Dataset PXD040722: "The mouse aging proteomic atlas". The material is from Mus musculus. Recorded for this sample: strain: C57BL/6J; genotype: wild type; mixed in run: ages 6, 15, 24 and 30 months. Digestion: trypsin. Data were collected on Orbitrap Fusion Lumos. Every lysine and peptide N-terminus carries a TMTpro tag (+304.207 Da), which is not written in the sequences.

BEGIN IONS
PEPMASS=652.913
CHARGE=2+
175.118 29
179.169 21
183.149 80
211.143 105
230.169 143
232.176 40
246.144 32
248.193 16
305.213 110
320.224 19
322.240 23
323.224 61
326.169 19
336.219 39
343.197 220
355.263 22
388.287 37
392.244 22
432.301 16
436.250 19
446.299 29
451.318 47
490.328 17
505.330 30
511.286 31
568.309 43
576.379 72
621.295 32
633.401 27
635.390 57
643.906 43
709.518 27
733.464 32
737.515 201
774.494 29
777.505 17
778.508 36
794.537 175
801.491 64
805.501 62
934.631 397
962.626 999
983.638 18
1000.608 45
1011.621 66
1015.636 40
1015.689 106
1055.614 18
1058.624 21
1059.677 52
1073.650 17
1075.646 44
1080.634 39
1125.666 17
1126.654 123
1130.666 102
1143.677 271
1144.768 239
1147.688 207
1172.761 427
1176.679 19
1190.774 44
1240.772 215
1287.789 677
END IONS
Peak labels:
246.144 → y2+ +LN
343.197 → y3+ +P
511.286 → y5+ +PA
568.309 → y6+ +G
737.515 → b1+ +K
794.537 → b2+ +G
962.626 → b4+ +PA
1059.677 → b5+ +P
1172.761 → b6+ +L
326.169 → y3-NH3+
777.505 → b2-NH3+
709.518 → a1+
934.631 → a4+
1144.768 → a6+
643.906 → precursor-H2O++
305.213 → tag ion
Best hit: KGPAPLN, very likely, 90%
Calculated monoisotopic mass: 1303.8109 Da | Source protein: Cytochrome b-c1 complex subunit Rieske, mitochondrial (Uqcrfs1, Q9CR68) | Taxon: Mus musculus | Neutral mass: 1303.811 Da | Peptide ends: one end was not made by the enzyme